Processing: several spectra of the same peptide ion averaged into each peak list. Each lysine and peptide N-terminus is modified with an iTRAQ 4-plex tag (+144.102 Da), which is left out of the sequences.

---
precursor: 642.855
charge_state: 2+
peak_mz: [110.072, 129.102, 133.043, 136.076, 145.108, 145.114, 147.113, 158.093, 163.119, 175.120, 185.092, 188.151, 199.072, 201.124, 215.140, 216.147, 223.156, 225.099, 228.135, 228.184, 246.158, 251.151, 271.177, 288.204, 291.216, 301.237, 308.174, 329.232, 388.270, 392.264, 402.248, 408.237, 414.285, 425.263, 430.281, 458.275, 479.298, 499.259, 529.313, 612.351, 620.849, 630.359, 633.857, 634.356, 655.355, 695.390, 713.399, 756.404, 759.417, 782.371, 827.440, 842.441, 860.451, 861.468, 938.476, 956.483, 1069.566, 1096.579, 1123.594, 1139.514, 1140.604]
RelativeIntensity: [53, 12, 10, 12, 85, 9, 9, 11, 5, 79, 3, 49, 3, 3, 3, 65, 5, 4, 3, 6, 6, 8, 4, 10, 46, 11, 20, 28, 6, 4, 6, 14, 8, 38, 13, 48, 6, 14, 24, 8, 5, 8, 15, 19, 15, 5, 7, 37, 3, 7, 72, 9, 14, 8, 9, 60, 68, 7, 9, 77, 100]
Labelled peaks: 110.072 = imm(H) | 145.108 = intact tag | 158.093 = y1-NH3 | 175.120 = y1 | 188.151 = a1 | 216.147 = b1 | 223.156 = int HI-CO | 251.151 = int HI | 271.177 = y2-NH3 | 288.204 = y2 | 301.237 = a2 | 329.232 = b2 | 408.237 = y3-NH3 | 425.263 = y3 | 430.281 = a3 | 458.275 = b3 | 499.259 = b8(2+) | 529.313 = b4 | 612.351 = b5-H2O | 630.359 = b5 | 633.857 = prec-H2O(2+) | 634.356 = prec-H2O(2+) isotope | 655.355 = y5 | 713.399 = b6-H2O | 756.404 = y6 | 827.440 = y7 | 842.441 = b7-H2O | 860.451 = b7 | 861.468 = b7 isotope | 938.476 = y8-H2O | 956.483 = y8 | 1069.566 = y9
Interpretation: ALEATTEHIR
Est. probability: 99%
PTMs: only the fixed ones
Formula: C52[13C]3H93N16[15N]O18
Bond coverage: 8 of 9
Stretches of unproven order: T6-E7

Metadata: Species of origin: Plasmodium falciparum. Fragment ions were generated by HCD.